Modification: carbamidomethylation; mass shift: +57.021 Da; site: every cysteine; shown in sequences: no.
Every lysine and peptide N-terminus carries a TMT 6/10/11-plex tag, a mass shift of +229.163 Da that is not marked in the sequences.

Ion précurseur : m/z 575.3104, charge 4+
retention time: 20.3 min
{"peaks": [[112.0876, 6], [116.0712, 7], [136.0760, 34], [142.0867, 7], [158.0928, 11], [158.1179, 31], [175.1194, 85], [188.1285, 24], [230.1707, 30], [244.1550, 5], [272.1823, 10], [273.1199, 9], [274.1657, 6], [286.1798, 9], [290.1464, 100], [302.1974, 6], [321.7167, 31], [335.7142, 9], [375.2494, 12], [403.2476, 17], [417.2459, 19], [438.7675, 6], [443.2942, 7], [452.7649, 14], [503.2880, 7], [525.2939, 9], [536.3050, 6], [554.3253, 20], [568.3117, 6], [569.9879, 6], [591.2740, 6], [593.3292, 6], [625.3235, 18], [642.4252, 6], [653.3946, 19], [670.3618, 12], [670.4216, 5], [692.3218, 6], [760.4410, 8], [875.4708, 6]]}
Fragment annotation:
immonium R-17	112.0876
immonium Y	136.0760
y1-17	158.0928
y1	175.1194
whole tag	230.1707
y2-17	273.1199
b3^2	286.1798
y2	290.1464
b4^2	335.7142
b5^2	417.2459
b2	443.2942
b6^2	452.7649
b7^2	503.2880
y7^2	525.2939
b10^3	536.3050
b3-17	554.3253
b11^3	569.9879
y5	591.2740
b9^2	625.3235
a4	642.4252
b4-17	653.3946
b14^3	670.3618
b4	670.4216
y6	692.3218
Shortlist:
#1 RGQVYATEDKTSVDDR, very high
Monoisotopic mass: 2297.2017 Da
Share of listed intensity explained: 71%
Species: Mus musculus

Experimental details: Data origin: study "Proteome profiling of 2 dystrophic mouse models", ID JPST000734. Source species: Mus musculus. Experimental condition: strain: C57BL/6 background; material: tibialis anterior muscle; health: mixed: healthy and Duchenne muscular dystrophy models; time: 80 weeks of age; multiplexed genotypes: wild type, mdx, mdx52 (3 mice each); fraction: IEF fraction 66. The proteins underwent trypsin digestion. Fragmentation by HCD; spectra measured on Q Exactive.